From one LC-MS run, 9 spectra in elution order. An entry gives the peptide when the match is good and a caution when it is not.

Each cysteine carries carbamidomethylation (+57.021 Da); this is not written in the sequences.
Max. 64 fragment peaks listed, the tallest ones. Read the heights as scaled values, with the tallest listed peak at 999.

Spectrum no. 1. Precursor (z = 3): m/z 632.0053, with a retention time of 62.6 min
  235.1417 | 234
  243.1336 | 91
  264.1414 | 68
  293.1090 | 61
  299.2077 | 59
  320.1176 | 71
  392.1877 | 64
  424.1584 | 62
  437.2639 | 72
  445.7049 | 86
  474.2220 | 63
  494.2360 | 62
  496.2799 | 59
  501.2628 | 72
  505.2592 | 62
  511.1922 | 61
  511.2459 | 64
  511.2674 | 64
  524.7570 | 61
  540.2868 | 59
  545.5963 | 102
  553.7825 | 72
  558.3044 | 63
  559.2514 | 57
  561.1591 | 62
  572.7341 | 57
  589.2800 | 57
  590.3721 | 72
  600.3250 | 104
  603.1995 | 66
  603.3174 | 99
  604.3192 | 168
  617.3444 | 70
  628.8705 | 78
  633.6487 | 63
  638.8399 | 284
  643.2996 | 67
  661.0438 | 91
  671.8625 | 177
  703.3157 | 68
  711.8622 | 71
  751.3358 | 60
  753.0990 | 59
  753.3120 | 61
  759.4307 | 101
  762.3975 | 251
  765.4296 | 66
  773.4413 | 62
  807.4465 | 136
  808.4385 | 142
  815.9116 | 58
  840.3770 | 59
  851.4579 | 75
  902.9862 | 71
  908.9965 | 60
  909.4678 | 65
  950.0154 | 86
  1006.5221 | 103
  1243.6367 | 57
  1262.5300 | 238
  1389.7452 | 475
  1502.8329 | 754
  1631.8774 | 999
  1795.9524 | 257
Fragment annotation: 617.3444 = y5 | 603.3174 = y10++ | 638.8399 = y11++ | 1389.7452 = y12 | 1502.8329 = y13 | 1631.8774 = y14 | 392.1877 = b3 | 505.2592 = b4 | 600.3250 = y5-NH3 | 807.4465 = y14-H2O++ | 235.1417 = a2 | 243.1336 = int EL
Candidate: VYELIALSHHNLDIEK [very likely, 90%]
Modifications: none; Theoretical neutral mass: 1892.9996 Da; Share of listed intensity explained: 44%; Protein match: Transcriptional regulator, AraC family (SAMN05444388_104269, A0A1M5MRK7); Observed mass: 1892.994 Da

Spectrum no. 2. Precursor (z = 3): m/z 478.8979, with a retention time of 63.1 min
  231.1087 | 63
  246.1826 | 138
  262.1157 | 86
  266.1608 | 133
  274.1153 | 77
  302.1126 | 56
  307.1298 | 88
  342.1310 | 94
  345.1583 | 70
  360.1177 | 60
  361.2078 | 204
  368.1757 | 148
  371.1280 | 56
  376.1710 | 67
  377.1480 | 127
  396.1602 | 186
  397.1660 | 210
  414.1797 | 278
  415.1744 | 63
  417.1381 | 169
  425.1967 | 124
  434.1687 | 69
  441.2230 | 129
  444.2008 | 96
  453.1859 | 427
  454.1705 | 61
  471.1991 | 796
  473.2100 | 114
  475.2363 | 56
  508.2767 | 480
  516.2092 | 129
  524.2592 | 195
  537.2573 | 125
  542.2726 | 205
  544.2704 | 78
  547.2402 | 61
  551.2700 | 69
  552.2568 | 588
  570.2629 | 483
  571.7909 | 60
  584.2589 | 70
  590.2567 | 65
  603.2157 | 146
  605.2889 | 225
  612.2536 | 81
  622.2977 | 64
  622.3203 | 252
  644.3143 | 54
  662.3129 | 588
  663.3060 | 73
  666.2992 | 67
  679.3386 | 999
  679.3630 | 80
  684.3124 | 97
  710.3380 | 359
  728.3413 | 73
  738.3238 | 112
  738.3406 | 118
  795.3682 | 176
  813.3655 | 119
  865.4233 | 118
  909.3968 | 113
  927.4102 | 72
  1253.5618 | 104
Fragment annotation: 246.1826 = y2 | 361.2078 = y3 | 508.2767 = y4 | 622.3203 = y5 | 679.3386 = y6 | 865.4233 = y7 | 414.1797 = b3 | 471.1991 = b4 | 570.2629 = b5 | 813.3655 = b7 | 927.4102 = b8 | 605.2889 = y5-NH3 | 662.3129 = y6-NH3 | 644.3143 = y11-H2O++ | 396.1602 = b3-H2O | 453.1859 = b4-H2O | 552.2568 = b5-H2O | 738.3406 = b6-H2O | 795.3682 = b7-H2O | 909.3968 = b8-H2O | 542.2726 = a5 | 377.1480 = int NFD | 434.1687 = int GNFD | 441.2230 = int FHGV
Candidate: EFHGVWGNFDVK [near certain, 99%]
Modifications: none; Theoretical neutral mass: 1433.6728 Da; Share of listed intensity explained: 63%; Observed mass: 1433.672 Da

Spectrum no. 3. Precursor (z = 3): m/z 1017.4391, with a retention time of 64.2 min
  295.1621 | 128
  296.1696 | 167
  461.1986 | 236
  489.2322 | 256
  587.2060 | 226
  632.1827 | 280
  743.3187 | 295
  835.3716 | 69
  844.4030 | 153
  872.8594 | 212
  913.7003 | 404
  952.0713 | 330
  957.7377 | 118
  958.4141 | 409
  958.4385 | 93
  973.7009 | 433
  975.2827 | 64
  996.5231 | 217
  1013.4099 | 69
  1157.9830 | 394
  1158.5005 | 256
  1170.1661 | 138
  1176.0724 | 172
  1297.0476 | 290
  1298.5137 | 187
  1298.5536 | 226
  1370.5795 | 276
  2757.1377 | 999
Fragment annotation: 295.1621 = y2 | 844.4030 = y6 | 958.4385 = y7 | 1157.9830 = y19++ | 835.3716 = b7 | 1297.0476 = b22++ | 1158.5005 = y9-H2O | 1370.5795 = y23-H2O++
Candidate: EYDNTIVGSKDDYNEMM[Oxidation]ANKEEYIY [toss-up, 50%] or EYDNTIVGSKDDYNEM[Oxidation]MANKEEYIY [toss-up, 40%]
Protein match: DNA-directed RNA polymerase subunit beta' (rpoC, A5FIJ4); Observed mass: 3049.295 Da

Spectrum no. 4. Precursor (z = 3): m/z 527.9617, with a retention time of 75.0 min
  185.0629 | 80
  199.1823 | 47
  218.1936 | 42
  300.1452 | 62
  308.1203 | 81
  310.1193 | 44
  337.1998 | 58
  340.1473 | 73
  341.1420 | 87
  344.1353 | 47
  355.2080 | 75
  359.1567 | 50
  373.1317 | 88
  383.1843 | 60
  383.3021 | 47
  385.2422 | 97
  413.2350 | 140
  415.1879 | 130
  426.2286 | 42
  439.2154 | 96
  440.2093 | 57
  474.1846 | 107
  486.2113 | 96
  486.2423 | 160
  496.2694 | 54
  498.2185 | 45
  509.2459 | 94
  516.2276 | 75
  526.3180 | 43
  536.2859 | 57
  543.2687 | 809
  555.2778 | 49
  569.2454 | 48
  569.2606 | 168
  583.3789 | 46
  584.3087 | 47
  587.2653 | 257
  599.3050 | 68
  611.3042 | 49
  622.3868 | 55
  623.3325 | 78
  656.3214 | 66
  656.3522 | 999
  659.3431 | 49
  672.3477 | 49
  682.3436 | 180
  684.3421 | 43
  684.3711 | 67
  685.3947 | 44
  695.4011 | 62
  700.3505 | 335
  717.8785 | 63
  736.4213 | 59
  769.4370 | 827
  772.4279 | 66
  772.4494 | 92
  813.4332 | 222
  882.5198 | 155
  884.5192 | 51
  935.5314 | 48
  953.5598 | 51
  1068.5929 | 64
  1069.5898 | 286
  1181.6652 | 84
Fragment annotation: 355.2080 = y3 | 486.2423 = y4 | 543.2687 = y5 | 656.3522 = y6 | 769.4370 = y7 | 882.5198 = y8 | 953.5598 = y9 | 1068.5929 = y10 | 1181.6652 = y11 | 684.3711 = y13++ | 700.3505 = b7 | 813.4332 = b8 | 337.1998 = y3-H2O | 496.2694 = b5-H2O | 611.3042 = b6-H2O | 682.3436 = b7-H2O | 413.2350 = int IDAI
Candidate: ITADIDAIILGMHAK [near certain, 99%]
Modifications: none; Theoretical neutral mass: 1580.8596 Da; Share of listed intensity explained: 55%; Protein match: UDP-N-acetylmuramate: L-alanyl-gamma-D-glutamyl-meso-diaminopimelate ligase (SAMN05444388_103405, A0A1M5LBA5); Observed mass: 1580.863 Da

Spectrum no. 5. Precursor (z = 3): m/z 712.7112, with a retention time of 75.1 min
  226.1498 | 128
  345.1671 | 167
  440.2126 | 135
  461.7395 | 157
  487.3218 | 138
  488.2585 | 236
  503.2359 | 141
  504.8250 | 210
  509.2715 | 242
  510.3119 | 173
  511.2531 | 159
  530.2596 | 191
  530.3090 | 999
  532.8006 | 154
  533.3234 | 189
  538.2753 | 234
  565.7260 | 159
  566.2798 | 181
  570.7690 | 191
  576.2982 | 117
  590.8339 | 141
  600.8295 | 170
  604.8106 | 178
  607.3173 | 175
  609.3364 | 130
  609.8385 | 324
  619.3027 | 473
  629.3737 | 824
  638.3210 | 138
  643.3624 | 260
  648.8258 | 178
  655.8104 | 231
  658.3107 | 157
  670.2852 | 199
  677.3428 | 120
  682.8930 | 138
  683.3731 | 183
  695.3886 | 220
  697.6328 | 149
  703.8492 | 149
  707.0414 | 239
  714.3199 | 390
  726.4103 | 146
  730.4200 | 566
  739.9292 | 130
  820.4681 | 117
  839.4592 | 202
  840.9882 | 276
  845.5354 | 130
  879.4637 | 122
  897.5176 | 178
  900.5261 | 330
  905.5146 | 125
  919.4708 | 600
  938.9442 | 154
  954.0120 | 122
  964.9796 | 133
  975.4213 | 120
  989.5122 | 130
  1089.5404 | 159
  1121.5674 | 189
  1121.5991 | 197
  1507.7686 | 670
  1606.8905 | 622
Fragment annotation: 530.3090 = y5 | 629.3737 = y6 | 730.4200 = y7 | 900.5261 = y9 | 609.3364 = y12++ | 677.3428 = b5 | 919.4708 = b7 | 703.8492 = b12++ | 1507.7686 = b13 | 600.8295 = y12-NH3++ | 638.3210 = b11-H2O++ | 707.0414 = p-NH3+++
Candidate: FEFRPLEPGYGLTVGNALR [very likely, 90%]
Modifications: none; Theoretical neutral mass: 2135.1164 Da; Share of listed intensity explained: 33%; Protein match: DNA-directed RNA polymerase subunit alpha (rpoA, A0A1J7BX58); Observed mass: 2135.112 Da

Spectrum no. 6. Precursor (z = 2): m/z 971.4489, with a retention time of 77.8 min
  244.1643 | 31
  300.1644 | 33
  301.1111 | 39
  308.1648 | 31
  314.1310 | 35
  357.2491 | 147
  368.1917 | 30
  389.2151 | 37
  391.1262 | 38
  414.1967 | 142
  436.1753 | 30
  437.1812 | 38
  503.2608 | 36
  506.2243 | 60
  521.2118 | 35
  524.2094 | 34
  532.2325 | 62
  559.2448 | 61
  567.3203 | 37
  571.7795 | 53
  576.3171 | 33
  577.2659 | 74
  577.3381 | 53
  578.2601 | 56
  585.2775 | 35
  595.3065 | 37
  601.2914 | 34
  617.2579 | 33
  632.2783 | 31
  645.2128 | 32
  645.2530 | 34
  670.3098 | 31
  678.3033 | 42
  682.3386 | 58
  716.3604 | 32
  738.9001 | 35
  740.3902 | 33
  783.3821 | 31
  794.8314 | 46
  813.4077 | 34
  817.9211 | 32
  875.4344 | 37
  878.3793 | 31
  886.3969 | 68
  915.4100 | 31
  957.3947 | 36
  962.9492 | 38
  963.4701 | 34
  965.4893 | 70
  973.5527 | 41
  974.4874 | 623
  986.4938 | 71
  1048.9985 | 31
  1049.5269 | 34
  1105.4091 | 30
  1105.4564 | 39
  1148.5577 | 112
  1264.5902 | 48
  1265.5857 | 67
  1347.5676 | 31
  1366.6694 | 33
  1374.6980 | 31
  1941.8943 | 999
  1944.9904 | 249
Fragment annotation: 244.1643 = y2 | 357.2491 = y3 | 577.3381 = y5 | 986.4938 = y8 | 1264.5902 = y10 | 886.3969 = y14++ | 414.1967 = b4 | 577.2659 = b5 | 678.3033 = b6 | 559.2448 = b5-H2O | 1347.5676 = b11-H2O | 962.9492 = p-NH3++ | 1941.8943 = p | 1265.5857 = y10 iso1
Candidate: IGQDYTDYDFFGYIPK [near certain, 99%]
Modifications: none; Theoretical neutral mass: 1940.8832 Da; Share of listed intensity explained: 41%; Protein match: TonB-linked outer membrane protein, SusC/RagA family (SAMN05444388_109154, A0A1M5S7W4); Observed mass: 1940.883 Da

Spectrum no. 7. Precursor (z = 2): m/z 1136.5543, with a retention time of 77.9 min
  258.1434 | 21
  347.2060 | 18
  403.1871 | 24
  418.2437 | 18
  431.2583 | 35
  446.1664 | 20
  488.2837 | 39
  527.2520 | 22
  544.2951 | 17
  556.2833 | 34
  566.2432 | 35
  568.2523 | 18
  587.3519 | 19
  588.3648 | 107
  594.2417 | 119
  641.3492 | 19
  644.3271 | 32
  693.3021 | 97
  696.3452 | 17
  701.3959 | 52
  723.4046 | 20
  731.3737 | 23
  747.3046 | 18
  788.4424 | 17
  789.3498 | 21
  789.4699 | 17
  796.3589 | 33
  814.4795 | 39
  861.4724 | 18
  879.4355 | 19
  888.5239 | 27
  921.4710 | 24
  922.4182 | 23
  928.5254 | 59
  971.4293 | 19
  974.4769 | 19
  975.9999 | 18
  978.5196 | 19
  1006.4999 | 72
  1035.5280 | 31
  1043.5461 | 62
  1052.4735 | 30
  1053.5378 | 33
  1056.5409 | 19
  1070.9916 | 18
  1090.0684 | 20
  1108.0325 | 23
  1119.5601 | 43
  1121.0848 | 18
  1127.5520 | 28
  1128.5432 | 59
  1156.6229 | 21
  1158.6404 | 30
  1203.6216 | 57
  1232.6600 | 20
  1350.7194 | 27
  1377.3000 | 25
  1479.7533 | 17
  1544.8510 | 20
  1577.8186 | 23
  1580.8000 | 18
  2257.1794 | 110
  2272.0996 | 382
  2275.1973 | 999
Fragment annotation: 588.3648 = y6 | 788.4424 = y8 | 1203.6216 = y12 | 921.4710 = y17++ | 1035.5280 = y19++ | 594.2417 = b5 | 693.3021 = b6 | 922.4182 = b8 | 731.3737 = y14-NH3++ | 1052.4735 = b9-NH3 | 566.2432 = a5 | 1127.5520 = p-H2O++ | 2272.0996 = p
Candidate: DSDLYVTQFDNSVAESAGLLK [very likely, 90%]
Modifications: none; Theoretical neutral mass: 2271.0907 Da; Share of listed intensity explained: 29%; Observed mass: 2271.094 Da

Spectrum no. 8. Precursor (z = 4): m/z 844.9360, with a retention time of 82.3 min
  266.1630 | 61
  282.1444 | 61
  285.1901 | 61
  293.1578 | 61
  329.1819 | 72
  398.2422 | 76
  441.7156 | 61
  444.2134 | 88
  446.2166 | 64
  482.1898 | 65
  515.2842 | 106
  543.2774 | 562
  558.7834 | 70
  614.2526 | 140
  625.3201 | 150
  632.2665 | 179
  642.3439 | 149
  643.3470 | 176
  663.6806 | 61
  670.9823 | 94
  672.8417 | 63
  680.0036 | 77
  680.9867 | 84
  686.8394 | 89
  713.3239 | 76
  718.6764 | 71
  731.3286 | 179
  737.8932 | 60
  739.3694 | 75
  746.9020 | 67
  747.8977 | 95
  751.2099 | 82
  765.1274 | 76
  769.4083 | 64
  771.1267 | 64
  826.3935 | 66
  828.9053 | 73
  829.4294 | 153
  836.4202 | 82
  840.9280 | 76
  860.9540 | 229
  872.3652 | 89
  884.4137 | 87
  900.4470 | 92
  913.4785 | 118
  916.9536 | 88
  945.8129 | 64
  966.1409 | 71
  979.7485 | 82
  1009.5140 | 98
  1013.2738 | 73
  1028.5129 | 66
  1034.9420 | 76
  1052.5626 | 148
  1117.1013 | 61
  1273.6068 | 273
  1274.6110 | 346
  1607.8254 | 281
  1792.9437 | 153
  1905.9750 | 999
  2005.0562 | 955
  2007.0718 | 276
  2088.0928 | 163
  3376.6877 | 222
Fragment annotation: 746.9020 = y12++ | 1607.8254 = y13 | 860.9540 = y14++ | 1905.9750 = y16 | 2005.0562 = y17 | 1052.5626 = y18++ | 1117.1013 = y19++ | 329.1819 = b3 | 444.2134 = b4 | 543.2774 = b5 | 642.3439 = b6 | 900.4470 = b9 | 1273.6068 = b12 | 266.1630 = y2-H2O | 737.8932 = y12-H2O++ | 625.3201 = b6-NH3 | 739.3694 = b7-NH3 | 826.3935 = b8-NH3 | 515.2842 = a5 | 398.2422 = int VNAL | 1274.6110 = b12 iso1
Candidate: LNTDVVNSGPFEVVNALDFNQIEHLVEVHK [very likely, 90%]
Modifications: none; Theoretical neutral mass: 3375.7099 Da; Share of listed intensity explained: 54%; Observed mass: 3375.715 Da

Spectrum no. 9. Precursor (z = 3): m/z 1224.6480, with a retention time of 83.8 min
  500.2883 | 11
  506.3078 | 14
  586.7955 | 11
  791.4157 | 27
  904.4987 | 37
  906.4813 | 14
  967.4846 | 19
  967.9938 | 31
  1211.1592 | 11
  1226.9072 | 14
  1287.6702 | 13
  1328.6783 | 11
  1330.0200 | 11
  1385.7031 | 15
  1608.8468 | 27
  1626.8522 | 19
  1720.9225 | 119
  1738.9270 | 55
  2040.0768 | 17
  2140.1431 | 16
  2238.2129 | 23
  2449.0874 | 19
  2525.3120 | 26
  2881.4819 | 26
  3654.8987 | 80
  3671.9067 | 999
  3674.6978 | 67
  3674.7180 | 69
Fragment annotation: 506.3078 = y4 | 791.4157 = y7 | 904.4987 = y8 | 967.4846 = y19++ | 1738.9270 = b17 | 2040.0768 = b20 | 2238.2129 = b22 | 2525.3120 = b25 | 2881.4819 = b29 | 1720.9225 = b17-H2O | 3671.9067 = p | 500.2883 = int PGFVV | 967.9938 = y19++ iso1
Candidate: AIEDRAPSSTAALLQTIPGFVVEASGGEIGNNLFAR [toss-up, 60%]
Observed mass: 3670.922 Da

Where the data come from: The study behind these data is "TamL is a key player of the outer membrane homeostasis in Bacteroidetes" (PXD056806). Sampled organism(s): Flavobacterium johnsoniae. Conditions of this sample: medium: CYE medium. The digest was prepared with trypsin. Recorded on timsTOF Pro.